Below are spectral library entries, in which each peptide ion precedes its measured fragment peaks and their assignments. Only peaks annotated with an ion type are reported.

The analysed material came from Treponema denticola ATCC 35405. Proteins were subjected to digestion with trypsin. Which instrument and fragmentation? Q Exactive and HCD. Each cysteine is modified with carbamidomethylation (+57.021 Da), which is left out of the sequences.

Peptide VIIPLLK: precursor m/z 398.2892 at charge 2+
129.102[20%] = y1-H2O+ / 130.086[8%] = y1-NH3+ / 147.113[21%] = y1+ / 183.149[36%] = IP-CO internal / 185.165[100%] = a2+ /
199.181[10%] = II-CO internal / 211.144[82%] = IP internal / 213.160[35%] = b2+ / 227.175[6%] = II internal / 235.670[3%] = y4++ /
242.187[9%] = y2-H2O+ / 243.171[1%] = y2-NH3+ / 260.197[51%] = y2+ / 324.228[49%] = IIP internal / 373.281[12%] = y3+ /
437.312[10%] = IIPL internal / 452.321[2%] = y4-H2O+ / 470.334[80%] = y4+ / 583.418[26%] = y5+ / 696.500[4%] = y6+
Probability: 99%

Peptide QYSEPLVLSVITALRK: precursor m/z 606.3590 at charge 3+
129.102[56%] = y1-H2O+ / 130.087[21%] = y1-NH3+ / 136.076[58%] = imm(Y) / 147.113[34%] = y1+ / 159.113[16%] = SV-CO internal /
183.149[69%] = PL-CO internal / 185.165[27%] = LV-CO internal / 187.108[10%] = SV internal / 189.087[14%] = SE-CO internal / 197.129[11%] = IT-H2O internal /
199.072[30%] = SE-H2O internal / 201.124[21%] = LS internal / 211.144[95%] = PL internal / 213.160[15%] = LV internal / 215.139[15%] = IT internal /
217.082[28%] = SE internal / 227.102[12%] = EP internal / 264.135[31%] = a2+ / 274.119[20%] = b2-H2O+ / 275.102[18%] = b2-NH3+ /
286.186[9%] = y2-NH3+ / 292.130[10%] = b2+ / 310.213[51%] = PLV internal / 314.135[16%] = SEP internal / 362.135[17%] = b3-NH3+ /
416.301[12%] = y3+ / 487.336[28%] = y4+ / 490.193[41%] = b4-H2O+ / 571.360[11%] = y5-NH3+ / 587.246[15%] = b5-H2O+ /
588.384[91%] = y5+ / 700.330[52%] = b6-H2O+ / 701.468[86%] = y6+ / 718.341[14%] = b6+ / 799.400[29%] = b7-H2O+ /
800.537[35%] = y7+ / 887.568[100%] = y8+ / 1000.655[65%] = y9+ / 1099.723[26%] = y10+
Probability: 99%

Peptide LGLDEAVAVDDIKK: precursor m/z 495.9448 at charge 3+
129.102[100%] = y1-H2O+ / 130.086[12%] = y1-NH3+ / 143.118[77%] = a2+ / 147.113[16%] = y1+ / 171.113[59%] = b2+ /
173.092[7%] = EA-CO internal / 201.087[14%] = EA internal / 201.124[13%] = LD-CO internal / 217.082[16%] = DE-CO internal / 229.118[17%] = LD internal /
231.062[3%] = DD internal / 242.151[6%] = AVA internal / 242.187[17%] = IK internal / 245.077[53%] = DE internal / 257.198[11%] = y2-H2O+ /
275.208[54%] = y2+ / 282.145[3%] = EAV-H2O internal / 286.140[29%] = GLD internal / 298.104[5%] = DEA-H2O internal / 300.156[7%] = EAV internal /
316.114[53%] = DEA internal / 330.130[23%] = VDD internal / 344.145[6%] = DDI internal / 358.163[3%] = LDE internal / 388.291[25%] = y3+ /
399.226[12%] = b4+ / 401.167[40%] = AVDD internal / 429.198[7%] = LDEA internal / 503.319[16%] = y4+ / 528.267[4%] = b5+ /
599.304[8%] = b6+ / 618.347[45%] = y5+ / 717.411[29%] = y6+ / 788.452[68%] = y7+ / 887.520[22%] = y8+ /
958.565[12%] = y9+ / 1087.606[6%] = y10+ / 1202.632[8%] = y11+
Probability: 99%

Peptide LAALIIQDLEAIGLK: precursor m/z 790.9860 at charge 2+
129.102[8%] = y1-H2O+ / 130.086[5%] = y1-NH3+ / 147.113[10%] = y1+ / 157.134[23%] = a2+ / 185.129[71%] = b2+ /
199.181[13%] = LI-CO internal / 201.124[3%] = DL-CO internal / 227.175[11%] = LI internal / 229.119[5%] = DL internal / 242.151[7%] = IQ internal /
244.093[6%] = QD internal / 256.166[100%] = b3+ / 260.198[4%] = y2+ / 298.213[18%] = ALI internal / 314.170[5%] = LEA internal /
317.218[24%] = y3+ / 340.153[4%] = DLE-H2O internal / 341.255[25%] = a4+ / 355.234[4%] = IIQ internal / 357.177[12%] = IQD internal /
358.161[6%] = DLE internal / 369.250[37%] = b4+ / 411.297[6%] = ALII internal / 429.198[10%] = DLEA internal / 430.302[18%] = y4+ /
454.338[5%] = a5+ / 470.261[5%] = IIQD internal / 482.333[9%] = b5+ / 486.220[6%] = QDLE internal / 501.340[15%] = y5+ /
630.383[7%] = y6+ / 743.466[9%] = y7+ / 858.493[12%] = y8+ / 968.541[3%] = y9-H2O+ / 969.530[8%] = y9-NH3+ /
986.551[15%] = y9+ / 1099.637[26%] = y10+ / 1212.725[11%] = y11+
Probability: 99%